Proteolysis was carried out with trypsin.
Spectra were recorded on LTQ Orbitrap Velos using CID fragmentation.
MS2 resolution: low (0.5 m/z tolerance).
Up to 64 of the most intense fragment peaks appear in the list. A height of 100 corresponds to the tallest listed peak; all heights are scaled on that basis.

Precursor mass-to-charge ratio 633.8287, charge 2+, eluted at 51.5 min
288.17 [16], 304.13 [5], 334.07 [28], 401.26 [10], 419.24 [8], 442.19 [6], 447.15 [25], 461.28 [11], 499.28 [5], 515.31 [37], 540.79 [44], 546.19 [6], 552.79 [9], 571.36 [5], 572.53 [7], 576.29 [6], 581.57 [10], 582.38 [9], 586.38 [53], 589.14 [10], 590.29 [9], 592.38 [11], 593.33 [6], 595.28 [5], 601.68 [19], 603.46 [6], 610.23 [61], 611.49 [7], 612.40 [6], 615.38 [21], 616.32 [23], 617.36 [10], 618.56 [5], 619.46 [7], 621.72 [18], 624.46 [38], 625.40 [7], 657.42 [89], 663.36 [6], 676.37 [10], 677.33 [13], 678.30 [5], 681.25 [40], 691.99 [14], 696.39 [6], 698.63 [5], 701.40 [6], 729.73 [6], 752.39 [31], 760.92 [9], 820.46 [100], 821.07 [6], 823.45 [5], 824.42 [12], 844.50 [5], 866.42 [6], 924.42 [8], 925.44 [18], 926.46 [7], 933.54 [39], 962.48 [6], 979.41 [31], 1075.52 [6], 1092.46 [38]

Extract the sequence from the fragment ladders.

The precursor sits at m/z 633.8287 with charge 2+, so the neutral mass is 1265.643 Da.

y-ion ladder, read starting at the C-terminus, from H2O plus a proton (19.018):
y2 288.17: +269.15 = a mass that would fit L/I + R
y3 401.26: +113.09 = L/I
y4 515.31: +114.05 = N
y5 586.38: +71.07 = A
y6 657.42: +71.04 = A
y7 820.46: +163.04 = Y
y8 933.54: +113.08 = L/I
Last y ion to whole peptide (MH+): 333.11 = a mass that would fit F + W, or M(+15.99) + W

The b ions, taken from the N-terminus, build up from a proton (1.007):
b? 334.07: +333.06 = a mass that would fit F + W, or M(+15.99) + W
b? 447.15: +113.08 = L/I
b? 610.23: +163.08 = Y
b? 681.25: +71.02 = A
b? 752.39: +71.14 = A
b? 866.42: +114.03 = N
b? 979.41: +112.99 = L/I
b? 1092.46: +113.05 = L/I
Step from the last b ion to MH+ less water: 156.18 = R

Sequence with mass gaps: <333.06>LYAANLLR. L is written for L/I.

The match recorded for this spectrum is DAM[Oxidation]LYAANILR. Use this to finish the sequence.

333.06: DAM[Oxidation], 333.099 by calculation
Calculated mass 1265.644 Da; observed 1265.643 Da.

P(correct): 99%
What each peak is:
288.17  y2
334.07  b3
401.26  y3
419.24  a4
447.15  b4
515.31  y4
540.79  y9^2+
576.29  y10^2+
586.38  y5
610.23  b5
624.46  prec-H2O^2+
657.42  y6
663.36  b6-H2O
681.25  b6
752.39  b7
820.46  y7
866.42  b8
933.54  y8
962.48  b9-NH3
979.41  b9
1075.52  b10-NH3
1092.46  b10